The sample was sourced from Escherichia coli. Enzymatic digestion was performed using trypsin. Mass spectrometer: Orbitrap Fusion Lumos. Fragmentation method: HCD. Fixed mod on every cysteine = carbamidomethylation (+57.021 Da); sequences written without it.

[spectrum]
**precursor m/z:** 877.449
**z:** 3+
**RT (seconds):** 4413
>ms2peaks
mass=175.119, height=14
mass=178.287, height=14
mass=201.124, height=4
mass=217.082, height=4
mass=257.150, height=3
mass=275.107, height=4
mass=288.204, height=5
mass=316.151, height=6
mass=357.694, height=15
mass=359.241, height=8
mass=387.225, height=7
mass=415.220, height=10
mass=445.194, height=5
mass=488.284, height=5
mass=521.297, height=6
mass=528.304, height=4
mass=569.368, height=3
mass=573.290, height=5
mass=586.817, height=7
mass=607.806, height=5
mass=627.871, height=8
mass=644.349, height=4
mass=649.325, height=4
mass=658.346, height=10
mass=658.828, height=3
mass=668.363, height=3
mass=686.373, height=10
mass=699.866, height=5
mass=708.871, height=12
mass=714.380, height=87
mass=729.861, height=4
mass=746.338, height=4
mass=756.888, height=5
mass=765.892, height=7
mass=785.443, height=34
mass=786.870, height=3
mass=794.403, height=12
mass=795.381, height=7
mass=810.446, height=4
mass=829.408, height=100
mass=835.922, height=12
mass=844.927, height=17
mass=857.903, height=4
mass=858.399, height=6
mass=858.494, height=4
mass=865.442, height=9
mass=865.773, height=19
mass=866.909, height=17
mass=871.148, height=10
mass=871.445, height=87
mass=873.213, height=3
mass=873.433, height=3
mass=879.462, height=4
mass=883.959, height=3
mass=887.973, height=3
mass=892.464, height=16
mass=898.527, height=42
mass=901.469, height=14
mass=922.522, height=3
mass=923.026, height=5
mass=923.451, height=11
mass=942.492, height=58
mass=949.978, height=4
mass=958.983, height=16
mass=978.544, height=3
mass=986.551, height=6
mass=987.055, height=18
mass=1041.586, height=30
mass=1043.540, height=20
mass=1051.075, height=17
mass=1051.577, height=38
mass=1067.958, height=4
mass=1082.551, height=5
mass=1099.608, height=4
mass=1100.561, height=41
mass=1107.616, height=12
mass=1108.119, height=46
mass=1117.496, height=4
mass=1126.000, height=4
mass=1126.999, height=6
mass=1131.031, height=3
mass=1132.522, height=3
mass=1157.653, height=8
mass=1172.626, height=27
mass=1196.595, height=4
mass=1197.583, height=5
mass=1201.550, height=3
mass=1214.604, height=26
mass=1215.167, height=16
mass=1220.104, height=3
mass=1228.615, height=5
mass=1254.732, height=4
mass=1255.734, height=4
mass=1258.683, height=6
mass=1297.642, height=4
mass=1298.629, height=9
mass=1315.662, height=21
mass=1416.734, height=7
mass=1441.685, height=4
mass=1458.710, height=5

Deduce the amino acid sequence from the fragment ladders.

The neutral mass calculated from the precursor m/z 877.449 and charge 3+ is 2629.325 Da.

Starting from water plus a proton (19.018), the y series reads from the C-terminus:
y1 175.119: +156.101 = R
y2 288.204: +113.085 = L/I
y3 359.241: +71.037 = A
y4 488.284: +129.043 = E
y6 714.380: +226.096 = a gap, perhaps E + P
y7 829.408: +115.028 = D
y8 942.492: +113.084 = L/I
y9 1043.540: +101.048 = T
y10 1100.561: +57.021 = G
y11 1214.604: +114.043 = N
y13 1458.710: +244.106 = a gap, perhaps F + P, or L/I + M, or M(+15.99) + P
Last y -> MH+ (whole peptide): 1171.62 = a stretch that the mass alone does not identify

From a start of one proton (1.007), the b ions read from the N-terminal end:
b2 217.082: +216.075 = a gap, perhaps D + T, or E + S
b4 445.194: +228.112 = a gap, perhaps D + L/I, or E + V, or M + P
b5 573.290: +128.096 = K
b6 686.373: +113.083 = L/I
b7 785.443: +99.070 = V
b8 898.527: +113.084 = L/I
b9 1041.586: +143.059 = E(+14.02)
b10 1172.626: +131.040 = M
b12 1416.734: +244.108 = a gap, perhaps F + P, or L/I + M, or M(+15.99) + P

These singly charged ions give only part of the sequence: [216.075 Da][228.112 Da]KLVLE(me)M[244.108 Da]NGTLD[226.096 Da]EALR. L = Leu or Ile.

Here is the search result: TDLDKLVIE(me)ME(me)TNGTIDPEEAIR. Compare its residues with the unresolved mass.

Gap 216.075 -> TD (216.075)
Gap 228.112 -> LD (228.111)
Gap 244.108 -> E(me)T (244.106)
Gap 226.096 -> PE (226.095)
The whole peptide comes to 2629.316 Da, against 2629.325 measured.

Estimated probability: 90%
Peak annotations: 175.119 = y1; 288.204 = y2; 359.241 = y3; 488.284 = y4; 714.380 = y6; 357.694 = y6^2+; 829.408 = y7; 942.492 = y8; 1043.540 = y9; 1100.561 = y10; 1214.604 = y11; 607.806 = y11^2+; 1458.710 = y13; 729.861 = y13^2+; 795.381 = y14^2+; 866.909 = y15^2+; 923.451 = y16^2+; 217.082 = b2; 445.194 = b4; 573.290 = b5; 686.373 = b6; 785.443 = b7; 898.527 = b8; 1041.586 = b9; 521.297 = b9^2+; 1172.626 = b10; 586.817 = b10^2+; 658.346 = b11^2+; 1416.734 = b12; 708.871 = b12^2+; 765.892 = b13^2+; 794.403 = b14^2+; 844.927 = b15^2+; 901.469 = b16^2+; 958.983 = b17^2+; 1228.615 = b22^2+; 1082.551 = y10-H2O; 1196.595 = y11-H2O; 1197.583 = y11-NH3; 1297.642 = y12-H2O; 1298.629 = y12-NH3; 649.325 = y12-H2O^2+; 1441.685 = y13-NH3; 786.870 = y14-NH3^2+; 857.903 = y15-H2O^2+; 858.399 = y15-NH3^2+; 668.363 = b6-H2O; 699.866 = b12-H2O^2+; 756.888 = b13-H2O^2+; 835.922 = b15-H2O^2+; 892.464 = b16-H2O^2+; 949.978 = b17-H2O^2+; 1220.104 = b22-NH3^2+; 871.445 = prec-H2O^3+; 1315.662 = prec^2+; 257.150 = int IE(me); 275.107 = int E(me)M